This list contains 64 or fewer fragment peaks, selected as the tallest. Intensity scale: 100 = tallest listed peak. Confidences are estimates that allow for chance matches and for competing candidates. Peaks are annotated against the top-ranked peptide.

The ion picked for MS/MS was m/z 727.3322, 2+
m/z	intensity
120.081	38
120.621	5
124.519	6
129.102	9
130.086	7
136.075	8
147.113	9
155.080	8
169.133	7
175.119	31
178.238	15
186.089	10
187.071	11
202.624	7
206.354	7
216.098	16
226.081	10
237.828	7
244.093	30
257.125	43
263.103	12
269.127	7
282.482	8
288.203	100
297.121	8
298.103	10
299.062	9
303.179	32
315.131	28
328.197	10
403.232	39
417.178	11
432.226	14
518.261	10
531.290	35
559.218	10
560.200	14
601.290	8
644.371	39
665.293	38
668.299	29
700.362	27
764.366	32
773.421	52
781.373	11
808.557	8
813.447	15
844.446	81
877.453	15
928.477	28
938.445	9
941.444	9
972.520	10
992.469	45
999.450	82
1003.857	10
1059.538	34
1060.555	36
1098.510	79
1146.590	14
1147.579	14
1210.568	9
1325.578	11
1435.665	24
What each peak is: 120.081 is imm F, 175.119 is y1, 216.098 is a2, 226.081 is b2-H2O, 244.093 is b2, 288.203 is y2, 297.121 is b3-H2O, 298.103 is b3-NH3, 315.131 is b3, 403.232 is y3, 518.261 is y4, 559.218 is b5-H2O, 560.200 is b5-NH3, 665.293 is y5, 700.362 is y6-CH4SO, 764.366 is y6, 813.447 is y7-CH4SO, 877.453 is y7, 928.477 is y8-CH4SO, 992.469 is y8, 1210.568 is y10, 1325.578 is y11
First choice: QDAFDIVM(ox)N(deam)DIR
ID confidence: high, 99%
Formula: C61H96N16O23S; Matched intensity: 40%; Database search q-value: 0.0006; Source protein: Nicotinamide riboside kinase 2 (LOC113499192, A0A7E5W418); Protein positions: 209-220; Species: Trichoplusia ni; Precursor neutral mass: 1452.650 Da

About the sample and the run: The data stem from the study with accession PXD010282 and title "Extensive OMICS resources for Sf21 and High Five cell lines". The study covers Spodoptera frugiperda and Trichoplusia ni. Recorded for this sample: strain: High Five; material: cells; extract: tryptic peptides, high pH reversed-phase prefractionated; method: MaxQuant Andromeda peak list, HCD FTMS. Enzymatic digestion was performed using trypsin. Note that fragments of known charge are reported as if singly charged.